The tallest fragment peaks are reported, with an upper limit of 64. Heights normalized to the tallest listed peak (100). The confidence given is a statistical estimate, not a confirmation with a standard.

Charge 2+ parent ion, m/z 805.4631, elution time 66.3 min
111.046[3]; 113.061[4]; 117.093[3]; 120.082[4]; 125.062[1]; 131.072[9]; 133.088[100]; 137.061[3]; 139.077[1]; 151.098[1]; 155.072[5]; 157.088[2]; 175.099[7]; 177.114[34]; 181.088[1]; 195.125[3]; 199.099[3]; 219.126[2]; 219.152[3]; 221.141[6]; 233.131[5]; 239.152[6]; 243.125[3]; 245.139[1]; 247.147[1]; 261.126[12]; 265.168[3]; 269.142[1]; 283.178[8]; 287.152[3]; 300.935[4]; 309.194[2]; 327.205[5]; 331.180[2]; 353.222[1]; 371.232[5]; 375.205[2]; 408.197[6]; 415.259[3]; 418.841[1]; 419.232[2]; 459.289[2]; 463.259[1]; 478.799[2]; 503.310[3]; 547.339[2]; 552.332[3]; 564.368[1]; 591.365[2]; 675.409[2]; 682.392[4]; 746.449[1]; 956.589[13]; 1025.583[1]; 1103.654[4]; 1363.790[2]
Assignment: FVPYFPLASGLLTGK
Estimated probability: 0.90
Modifications: none | Chemical formula: C80H120N16O19 | Explained intensity: 13% | Bond coverage: 5 of 14 | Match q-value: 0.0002 | Observed mass: 1608.912 Da | Residues the ladder does not order: F1-V2, P3-Y4, P6-L7, S9-K15
Assigned peaks: y(7) at 675.41, y(8) at 746.45, y(10) at 956.59, y(10)²⁺ at 478.80, y(11) at 1103.65, y(11)²⁺ at 552.33, y(13) at 1363.79, y(13)²⁺ at 682.39, b(2) at 247.15, a(2) at 219.15, imm(F) at 120.08

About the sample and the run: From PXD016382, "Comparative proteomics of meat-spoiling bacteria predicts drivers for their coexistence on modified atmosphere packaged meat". Experimental condition: material: bacterial cells; medium: meat simulation medium; time: exponential growth phase. The protein sample was treated with trypsin for digestion. Which instrument and fragmentation? Q Exactive HF-X and HCD.